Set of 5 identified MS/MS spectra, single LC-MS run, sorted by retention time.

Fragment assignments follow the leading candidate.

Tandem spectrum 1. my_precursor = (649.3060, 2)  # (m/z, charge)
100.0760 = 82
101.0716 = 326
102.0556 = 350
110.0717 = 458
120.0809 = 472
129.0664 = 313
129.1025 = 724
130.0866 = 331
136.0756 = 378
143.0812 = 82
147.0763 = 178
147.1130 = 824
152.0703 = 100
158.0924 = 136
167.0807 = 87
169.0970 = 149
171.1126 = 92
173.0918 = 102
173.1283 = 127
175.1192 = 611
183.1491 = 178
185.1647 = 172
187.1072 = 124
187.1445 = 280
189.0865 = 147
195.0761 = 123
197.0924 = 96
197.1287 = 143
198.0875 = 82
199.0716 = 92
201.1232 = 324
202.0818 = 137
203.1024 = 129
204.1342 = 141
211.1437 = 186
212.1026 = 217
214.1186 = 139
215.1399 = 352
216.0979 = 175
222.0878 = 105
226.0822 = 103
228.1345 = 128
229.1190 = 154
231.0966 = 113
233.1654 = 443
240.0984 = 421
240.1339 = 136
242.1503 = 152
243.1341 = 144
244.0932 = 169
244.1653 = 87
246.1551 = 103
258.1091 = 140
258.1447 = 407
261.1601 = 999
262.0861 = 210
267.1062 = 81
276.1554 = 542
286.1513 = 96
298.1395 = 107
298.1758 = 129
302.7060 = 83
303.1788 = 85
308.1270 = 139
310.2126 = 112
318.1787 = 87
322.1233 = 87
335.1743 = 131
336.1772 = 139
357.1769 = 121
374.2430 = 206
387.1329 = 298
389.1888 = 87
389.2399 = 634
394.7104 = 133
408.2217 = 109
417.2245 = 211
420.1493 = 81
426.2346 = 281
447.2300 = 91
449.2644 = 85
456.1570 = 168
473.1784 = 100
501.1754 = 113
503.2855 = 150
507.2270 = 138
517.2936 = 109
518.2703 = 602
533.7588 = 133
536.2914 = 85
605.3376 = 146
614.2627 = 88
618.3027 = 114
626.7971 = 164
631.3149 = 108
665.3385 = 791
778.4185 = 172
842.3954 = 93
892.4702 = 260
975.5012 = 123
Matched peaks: {"y5": 665.3385, "y1": 175.1192, "y4": 518.2703, "immonium F": 120.0809, "b2-H2O": 240.0984, "a1": 102.0556, "immonium Q": 101.0716, "b3-H2O": 387.1329, "y7": 892.4702, "y3": 417.2245, "y6": 778.4185, "b2": 258.1091, "y1-NH3": 158.0924, "y8-CH4SO": 975.5012, "b4-H2O": 501.1754, "y2-NH3": 286.1513, "b5-H2O": 614.2627, "y2": 303.1788}
Suggested sequence: EQM(+15.99)NLFTNQR isolated at M+1 - confident, 99%

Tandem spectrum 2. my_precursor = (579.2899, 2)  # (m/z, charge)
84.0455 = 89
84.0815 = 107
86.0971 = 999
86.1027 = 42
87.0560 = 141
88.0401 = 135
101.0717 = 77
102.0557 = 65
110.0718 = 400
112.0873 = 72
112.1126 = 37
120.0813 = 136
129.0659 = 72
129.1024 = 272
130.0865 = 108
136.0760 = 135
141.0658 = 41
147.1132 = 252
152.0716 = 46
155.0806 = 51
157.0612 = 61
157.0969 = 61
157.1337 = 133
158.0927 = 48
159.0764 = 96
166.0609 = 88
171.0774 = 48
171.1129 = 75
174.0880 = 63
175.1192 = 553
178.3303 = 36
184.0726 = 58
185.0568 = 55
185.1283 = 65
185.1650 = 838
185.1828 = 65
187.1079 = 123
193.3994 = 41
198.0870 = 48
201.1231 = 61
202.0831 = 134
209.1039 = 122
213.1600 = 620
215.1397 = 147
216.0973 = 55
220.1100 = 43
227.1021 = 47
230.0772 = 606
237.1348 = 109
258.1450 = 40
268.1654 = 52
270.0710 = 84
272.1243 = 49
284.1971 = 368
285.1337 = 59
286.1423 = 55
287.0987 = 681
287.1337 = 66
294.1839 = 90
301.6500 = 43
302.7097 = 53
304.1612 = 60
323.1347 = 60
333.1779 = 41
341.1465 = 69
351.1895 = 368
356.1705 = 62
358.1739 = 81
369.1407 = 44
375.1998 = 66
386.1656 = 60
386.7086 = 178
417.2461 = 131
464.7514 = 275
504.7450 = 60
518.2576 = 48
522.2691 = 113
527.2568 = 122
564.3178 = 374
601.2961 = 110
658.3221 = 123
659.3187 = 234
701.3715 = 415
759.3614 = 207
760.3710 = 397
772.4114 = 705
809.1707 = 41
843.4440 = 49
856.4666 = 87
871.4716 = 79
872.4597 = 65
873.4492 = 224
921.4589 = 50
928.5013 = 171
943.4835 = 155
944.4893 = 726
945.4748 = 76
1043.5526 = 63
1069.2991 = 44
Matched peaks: {"immonium L/I": 86.0971, "y6": 772.4114, "b3": 287.0987, "b2": 230.0772, "y1": 175.1192, "y5": 701.3715, "immonium H": 110.0718, "y4": 564.3178, "y5(2+)": 351.1895, "y8(2+)": 464.7514, "int GV-CO": 129.1024, "y6(2+)": 386.7086, "y8": 928.5013, "a1": 87.0560, "immonium F": 120.0813, "a2": 202.0831, "y3": 417.2461, "int AH": 209.1039, "y9(2+)": 522.2691, "immonium E-H2O": 84.0455, "b3-NH3": 270.0710, "a4": 358.1739, "y7": 871.4716, "int VA": 171.1129, "immonium R-NH3": 112.0873, "y2-NH3": 287.1337, "immonium E": 102.0557, "int AHF": 356.1705, "int GV": 157.0969, "y2": 304.1612, "b4": 386.1656, "int HF": 285.1337, "int N(+0.98)GV": 272.1243, "y1-NH3": 158.0927, "b4-NH3": 369.1407}
Suggested sequence: NN(+0.98)GVAHFLER - confident, 98%

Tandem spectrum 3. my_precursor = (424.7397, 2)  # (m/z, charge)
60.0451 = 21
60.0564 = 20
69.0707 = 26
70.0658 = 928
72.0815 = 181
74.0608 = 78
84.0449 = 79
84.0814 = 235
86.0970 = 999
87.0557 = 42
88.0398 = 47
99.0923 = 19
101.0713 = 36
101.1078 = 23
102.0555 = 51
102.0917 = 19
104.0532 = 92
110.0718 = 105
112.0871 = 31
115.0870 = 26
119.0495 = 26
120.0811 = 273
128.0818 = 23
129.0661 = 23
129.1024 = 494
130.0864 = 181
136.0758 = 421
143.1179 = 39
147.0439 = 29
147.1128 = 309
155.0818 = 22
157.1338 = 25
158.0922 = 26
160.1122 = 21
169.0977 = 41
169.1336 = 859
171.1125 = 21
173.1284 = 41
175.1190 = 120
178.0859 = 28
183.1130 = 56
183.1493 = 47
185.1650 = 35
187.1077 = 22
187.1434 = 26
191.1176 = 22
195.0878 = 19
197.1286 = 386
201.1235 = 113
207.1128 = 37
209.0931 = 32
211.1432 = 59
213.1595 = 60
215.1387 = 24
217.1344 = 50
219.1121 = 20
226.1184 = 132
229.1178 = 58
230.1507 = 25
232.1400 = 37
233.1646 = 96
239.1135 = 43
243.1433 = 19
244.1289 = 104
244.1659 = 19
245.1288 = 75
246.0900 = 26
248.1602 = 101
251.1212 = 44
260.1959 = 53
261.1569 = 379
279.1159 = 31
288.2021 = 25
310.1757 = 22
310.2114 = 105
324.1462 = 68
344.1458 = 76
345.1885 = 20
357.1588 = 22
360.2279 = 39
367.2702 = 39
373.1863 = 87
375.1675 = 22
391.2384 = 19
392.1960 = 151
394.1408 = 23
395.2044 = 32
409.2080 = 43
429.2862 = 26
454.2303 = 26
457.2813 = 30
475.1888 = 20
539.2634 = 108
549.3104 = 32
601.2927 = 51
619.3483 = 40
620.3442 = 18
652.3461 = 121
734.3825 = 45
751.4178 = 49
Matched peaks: {"immonium L/I": 86.0970, "immonium P": 70.0658, "a2": 169.1336, "y1-H2O": 129.1024, "b2": 197.1286, "y2": 261.1569, "y1": 147.1128, "immonium F": 120.0811, "immonium K-NH3": 84.0814, "y1-NH3": 130.0864, "immonium V": 72.0815, "y3": 392.1960, "y5": 652.3461, "y4": 539.2634, "b3": 310.2114, "y2-NH3": 244.1289, "immonium M": 104.0532, "int VL": 213.1595, "y6": 751.4178, "int FM-CO": 251.1212, "immonium N": 87.0557, "int VLF": 360.2279, "int VL-CO": 185.1650, "int FM": 279.1159, "b4": 457.2813, "a4": 429.2862, "int MN": 246.0900, "immonium K": 101.1078, "y3-NH3": 375.1675, "y2-H2O": 243.1433}
Suggested sequence: PVLFMNK - confident, 99%

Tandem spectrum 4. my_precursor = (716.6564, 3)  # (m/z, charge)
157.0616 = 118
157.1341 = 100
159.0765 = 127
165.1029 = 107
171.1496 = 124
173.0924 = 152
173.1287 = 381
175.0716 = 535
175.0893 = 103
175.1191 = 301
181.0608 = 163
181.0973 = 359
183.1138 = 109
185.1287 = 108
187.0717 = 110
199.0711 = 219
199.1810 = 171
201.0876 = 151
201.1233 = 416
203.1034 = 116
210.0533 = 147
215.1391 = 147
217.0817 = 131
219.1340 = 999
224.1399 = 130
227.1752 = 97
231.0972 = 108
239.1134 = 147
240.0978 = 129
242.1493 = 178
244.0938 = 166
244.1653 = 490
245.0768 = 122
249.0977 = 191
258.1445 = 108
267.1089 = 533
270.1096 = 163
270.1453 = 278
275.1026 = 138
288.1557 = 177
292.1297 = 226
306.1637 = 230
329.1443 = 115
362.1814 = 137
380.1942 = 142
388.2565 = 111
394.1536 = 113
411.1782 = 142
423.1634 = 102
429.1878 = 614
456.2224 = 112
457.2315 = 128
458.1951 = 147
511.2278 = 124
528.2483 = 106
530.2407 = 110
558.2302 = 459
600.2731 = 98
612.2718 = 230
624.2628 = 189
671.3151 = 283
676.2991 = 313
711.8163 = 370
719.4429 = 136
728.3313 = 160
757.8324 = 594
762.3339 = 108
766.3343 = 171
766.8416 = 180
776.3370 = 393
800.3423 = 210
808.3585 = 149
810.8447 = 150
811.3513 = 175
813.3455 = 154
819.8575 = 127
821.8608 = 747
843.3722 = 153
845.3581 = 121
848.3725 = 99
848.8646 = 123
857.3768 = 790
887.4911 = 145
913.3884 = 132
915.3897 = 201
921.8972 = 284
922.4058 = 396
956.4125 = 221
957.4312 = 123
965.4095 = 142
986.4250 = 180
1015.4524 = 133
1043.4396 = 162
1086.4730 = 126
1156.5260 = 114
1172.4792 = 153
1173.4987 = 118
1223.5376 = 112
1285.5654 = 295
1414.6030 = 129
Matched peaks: {"y2": 219.1340, "b15(2+)": 857.3768, "b14(2+)": 821.8608, "b3": 429.1878, "b13(2+)": 757.8324, "b4": 558.2302, "y2-H2O": 201.1233, "b16(2+) 13C": 922.4058, "b16(2+)": 921.8972, "b5": 671.3151, "y3": 306.1637, "b2": 292.1297, "b17-H2O(2+)": 956.4125, "b6": 800.3423, "b7": 915.3897, "b8": 986.4250, "y3-H2O": 288.1557, "b14-NH3(2+)": 813.3455, "b10": 1172.4792, "b7(2+)": 458.1951, "b3-H2O": 411.1782, "int HEL": 380.1942, "b17(2+)": 965.4095, "b2-NH3": 275.1026, "int HEL-H2O": 362.1814, "b16-NH3(2+)": 913.3884, "b15-NH3(2+)": 848.8646, "int QAE": 329.1443, "b15-H2O(2+)": 848.3725}
Suggested sequence: YQHELEDAEGRADQAESSL - confident, 99%

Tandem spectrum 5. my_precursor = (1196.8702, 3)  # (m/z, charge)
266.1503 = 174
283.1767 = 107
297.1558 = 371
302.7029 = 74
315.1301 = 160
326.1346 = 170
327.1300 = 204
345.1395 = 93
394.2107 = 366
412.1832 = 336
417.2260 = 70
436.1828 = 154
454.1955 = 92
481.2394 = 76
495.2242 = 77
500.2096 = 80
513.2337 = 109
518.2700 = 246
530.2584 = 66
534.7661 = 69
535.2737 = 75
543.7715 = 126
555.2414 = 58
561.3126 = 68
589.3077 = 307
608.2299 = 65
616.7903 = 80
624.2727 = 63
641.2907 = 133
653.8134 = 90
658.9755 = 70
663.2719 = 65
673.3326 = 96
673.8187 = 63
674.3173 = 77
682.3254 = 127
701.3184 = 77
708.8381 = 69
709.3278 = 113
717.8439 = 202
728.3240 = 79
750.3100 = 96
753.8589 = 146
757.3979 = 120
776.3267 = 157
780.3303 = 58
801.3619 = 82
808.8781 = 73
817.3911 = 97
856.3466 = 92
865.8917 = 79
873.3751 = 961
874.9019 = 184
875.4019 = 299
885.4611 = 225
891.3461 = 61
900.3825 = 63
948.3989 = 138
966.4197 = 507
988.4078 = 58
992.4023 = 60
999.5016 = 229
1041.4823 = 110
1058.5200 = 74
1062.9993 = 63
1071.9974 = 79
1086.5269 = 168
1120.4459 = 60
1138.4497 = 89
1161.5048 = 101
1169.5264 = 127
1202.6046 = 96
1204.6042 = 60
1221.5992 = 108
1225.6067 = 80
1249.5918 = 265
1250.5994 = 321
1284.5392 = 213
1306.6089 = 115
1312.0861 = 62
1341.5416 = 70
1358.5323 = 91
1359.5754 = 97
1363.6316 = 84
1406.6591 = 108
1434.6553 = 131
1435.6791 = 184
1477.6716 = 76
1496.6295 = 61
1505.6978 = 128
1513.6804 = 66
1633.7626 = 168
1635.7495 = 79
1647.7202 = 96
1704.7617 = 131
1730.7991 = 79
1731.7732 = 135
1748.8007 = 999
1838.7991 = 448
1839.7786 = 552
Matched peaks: {"b17": 1748.8007, "y9": 966.4197, "y18": 1838.7991, "int PAQ": 297.1558, "int PPAQ": 394.2107, "int AQDP": 412.1832, "b11 13C": 1250.5994, "b5": 589.3077, "b17(2+) 13C": 875.4019, "b11": 1249.5918, "b4": 518.2700, "b9": 999.5016, "b8": 885.4611, "int QDT-H2O": 327.1300, "b14(2+)": 717.8439, "b17(2+)": 874.9019, "int PPA": 266.1503, "y3": 326.1346, "b10": 1086.5269, "b16": 1633.7626, "int AQD": 315.1301, "y4-H2O": 436.1828, "y9-H2O": 948.3989, "b17-NH3": 1731.7732, "int PAQDTQ": 641.2907, "b14": 1434.6553, "b15": 1505.6978, "b13(2+)": 682.3254, "b10(2+)": 543.7715, "b7": 757.3979, "b12": 1306.6089, "b14-NH3(2+)": 709.3278, "int PAQDT": 513.2337, "a11": 1221.5992, "b16(2+)": 817.3911, "int QDT": 345.1395, "y4": 454.1955, "y13": 1358.5323, "b12(2+)": 653.8134, "y11": 1138.4497, "b13": 1363.6316, "b11-NH3(2+)": 616.7903, "b17-H2O(2+)": 865.8917, "b17-H2O": 1730.7991, "b13-NH3(2+) 13C": 674.3173, "int PPAQS": 481.2394, "b16-NH3(2+)": 808.8781, "int PYR": 417.2260, "y13-NH3": 1341.5416, "b10-H2O(2+)": 534.7661, "b14-H2O(2+)": 708.8381, "a5": 561.3126, "b21-NH3(2+)": 1062.9993, "b13-NH3(2+)": 673.8187, "y11-H2O": 1120.4459, "y7-H2O": 780.3303, "y5": 555.2414}
Suggested sequence: TPYRAPAQNSYGGAAQDPPAQSGYGDPAQDTQSGY isolated at M+2 - confident, 98%

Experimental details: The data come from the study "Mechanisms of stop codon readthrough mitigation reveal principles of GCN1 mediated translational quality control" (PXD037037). Species listed for the study: Caenorhabditis elegans and Homo sapiens. Digestion was done with trypsin. Fragmentation was carried out by HCD, with Q Exactive HF as the instrument.